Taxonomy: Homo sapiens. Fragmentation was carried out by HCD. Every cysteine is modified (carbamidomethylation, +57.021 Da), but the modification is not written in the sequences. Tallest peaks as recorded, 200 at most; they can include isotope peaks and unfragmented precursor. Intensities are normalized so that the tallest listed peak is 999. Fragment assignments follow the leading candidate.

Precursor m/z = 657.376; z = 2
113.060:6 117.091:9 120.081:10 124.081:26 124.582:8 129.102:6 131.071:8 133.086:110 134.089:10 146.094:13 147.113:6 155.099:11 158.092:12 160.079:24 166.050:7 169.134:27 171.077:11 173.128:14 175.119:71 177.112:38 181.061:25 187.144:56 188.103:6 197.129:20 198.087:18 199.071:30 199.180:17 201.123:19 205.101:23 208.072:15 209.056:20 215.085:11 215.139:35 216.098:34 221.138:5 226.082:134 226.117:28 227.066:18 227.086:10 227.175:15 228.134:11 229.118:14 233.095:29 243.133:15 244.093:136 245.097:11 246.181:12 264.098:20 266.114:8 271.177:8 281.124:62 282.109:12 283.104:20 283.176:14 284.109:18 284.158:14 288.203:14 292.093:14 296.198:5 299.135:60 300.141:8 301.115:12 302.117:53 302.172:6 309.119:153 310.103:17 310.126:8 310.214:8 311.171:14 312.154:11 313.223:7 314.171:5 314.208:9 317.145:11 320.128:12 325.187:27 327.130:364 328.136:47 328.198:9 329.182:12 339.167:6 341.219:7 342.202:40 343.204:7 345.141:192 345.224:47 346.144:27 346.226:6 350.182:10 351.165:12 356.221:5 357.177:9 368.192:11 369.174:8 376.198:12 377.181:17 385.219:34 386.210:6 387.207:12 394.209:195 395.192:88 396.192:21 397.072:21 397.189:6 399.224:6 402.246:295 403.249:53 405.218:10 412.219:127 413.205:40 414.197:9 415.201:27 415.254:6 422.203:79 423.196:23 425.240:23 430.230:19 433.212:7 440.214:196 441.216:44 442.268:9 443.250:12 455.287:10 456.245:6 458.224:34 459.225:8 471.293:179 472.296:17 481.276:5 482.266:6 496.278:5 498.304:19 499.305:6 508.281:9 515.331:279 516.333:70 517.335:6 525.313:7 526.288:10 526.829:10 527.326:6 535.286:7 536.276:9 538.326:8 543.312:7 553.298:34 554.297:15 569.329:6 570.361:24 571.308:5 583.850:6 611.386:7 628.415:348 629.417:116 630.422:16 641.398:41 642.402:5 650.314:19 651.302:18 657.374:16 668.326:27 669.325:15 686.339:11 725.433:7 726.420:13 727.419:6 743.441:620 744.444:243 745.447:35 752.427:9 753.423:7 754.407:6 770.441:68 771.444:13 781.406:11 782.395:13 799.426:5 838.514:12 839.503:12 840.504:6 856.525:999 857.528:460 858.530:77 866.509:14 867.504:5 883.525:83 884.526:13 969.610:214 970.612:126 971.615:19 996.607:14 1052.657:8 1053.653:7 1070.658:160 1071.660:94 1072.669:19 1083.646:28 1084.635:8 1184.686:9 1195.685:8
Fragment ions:
ion	m/z
y1	175.119
y2	288.203
y3	345.224
y4	402.246
y5	515.331
y6	628.415
y7	743.441
y8	856.525
y9	969.610
y10	1070.658
b2	244.093
b3	345.141
b4	458.224
b5	571.308
b6	686.339
b7	799.426
y1-17	158.092
y2-17	271.177
y3-17	328.198
y4-17	385.219
y5-17	498.304
y6-17	611.386
y7-18	725.433
y7-17	726.420
y8-18	838.514
y8-17	839.503
y10-18^2	526.829
y11-18^2	583.850
b2-18	226.082
b2-17	227.066
b3-18	327.130
b4-18	440.214
b5-18	553.298
b6-18	668.326
b7-18	781.406
b7-17	782.395
a2	216.098
a3	317.145
a4	430.230
a5	543.312
prec^2	657.374
int(TI-28)	187.144
int(TI-18)	197.129
int(IL-28)	199.180
int(LD-28)	201.123
int(TI)	215.139
int(IL)	227.175
int(LGG)	228.134
int(LD)	229.118
int(NTI-18)	311.171
int(NTI)	329.182
int(ILGG)	341.219
int(ILD)	342.202
int(DILG)	399.224
int(NTIL)	442.268
int(TILD)	443.250
int(ILDI)	455.287
b2-18 isotope	227.086
b2 isotope	245.097
b3-18 isotope	328.136
int(ILD) isotope	343.204
b3 isotope	346.144
y3 isotope	346.226
y4 isotope	403.249
b4-18 isotope	441.216
b4 isotope	459.225
y5-17 isotope	499.305
y5 isotope	516.333
y5 2nd isotope	517.335
y10-18^2 isotope	527.326
b5-18 isotope	554.297
y6 isotope	629.417
y6 2nd isotope	630.422
b6-18 isotope	669.325
y7-17 isotope	727.419
y7 isotope	744.444
y7 2nd isotope	745.447
y8-17 isotope	840.504
y8 isotope	857.528
y8 2nd isotope	858.530
y9 isotope	970.612
y9 2nd isotope	971.615
y10 isotope	1071.660
y10 2nd isotope	1072.669
Hits:
* ENTILDILGGLR	high, 99%
Monoisotopic mass: 1312.7351 Da; Protein: GMP reductase 1 (GMPR, P36959); Neutral mass: 1312.737 Da; Order taken from the database: E1-N2